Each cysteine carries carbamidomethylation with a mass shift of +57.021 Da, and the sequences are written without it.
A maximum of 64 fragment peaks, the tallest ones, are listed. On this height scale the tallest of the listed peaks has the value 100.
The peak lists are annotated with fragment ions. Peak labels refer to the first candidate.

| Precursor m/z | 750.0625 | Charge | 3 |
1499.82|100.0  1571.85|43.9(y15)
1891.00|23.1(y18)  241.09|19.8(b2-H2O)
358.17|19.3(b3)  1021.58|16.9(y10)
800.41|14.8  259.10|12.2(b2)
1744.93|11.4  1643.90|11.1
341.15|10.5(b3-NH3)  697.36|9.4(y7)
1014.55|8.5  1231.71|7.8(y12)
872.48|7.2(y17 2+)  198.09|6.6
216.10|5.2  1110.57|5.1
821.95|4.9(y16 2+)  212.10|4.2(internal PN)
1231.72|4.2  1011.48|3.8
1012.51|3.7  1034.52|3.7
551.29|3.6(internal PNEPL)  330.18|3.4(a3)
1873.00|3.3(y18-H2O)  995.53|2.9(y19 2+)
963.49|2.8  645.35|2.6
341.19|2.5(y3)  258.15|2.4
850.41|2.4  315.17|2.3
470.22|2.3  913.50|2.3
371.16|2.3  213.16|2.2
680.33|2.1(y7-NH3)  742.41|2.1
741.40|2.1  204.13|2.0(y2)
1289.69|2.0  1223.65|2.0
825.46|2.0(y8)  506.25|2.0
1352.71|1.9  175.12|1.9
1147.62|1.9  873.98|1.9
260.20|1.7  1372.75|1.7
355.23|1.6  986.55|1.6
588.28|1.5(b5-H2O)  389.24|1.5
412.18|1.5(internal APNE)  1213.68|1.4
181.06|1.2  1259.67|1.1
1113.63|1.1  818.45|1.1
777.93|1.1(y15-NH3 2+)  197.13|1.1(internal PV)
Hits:
1. (+43.01)-SQVFTAPNEPLPVKPSTAHGK (confidence 90%)
Modified residues: carbamylation on the N-terminus
Chemical formula: C100H158N28O31
Monoisotopic mass: 2247.1648 Da
Share of listed intensity explained: 47%
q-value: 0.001
Source protein: Microtubule-associated protein Jupiter (NEMVEDRAFT_v1g246076, A7SLR0)
Residues: 126-146
Order not shown by the fragments: S1-Q2, P7-E9, P10-L11, P12-V13, P15-A18, G20-K21

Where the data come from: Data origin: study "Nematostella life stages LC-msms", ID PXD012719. The sample derives from Nematostella vectensis. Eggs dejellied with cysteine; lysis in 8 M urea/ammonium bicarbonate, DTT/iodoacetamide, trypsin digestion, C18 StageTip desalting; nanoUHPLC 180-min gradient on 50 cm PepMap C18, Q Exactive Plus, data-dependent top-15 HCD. Cleaved with trypsin. The software merged each recognised isotope cluster into one peak at charge 1.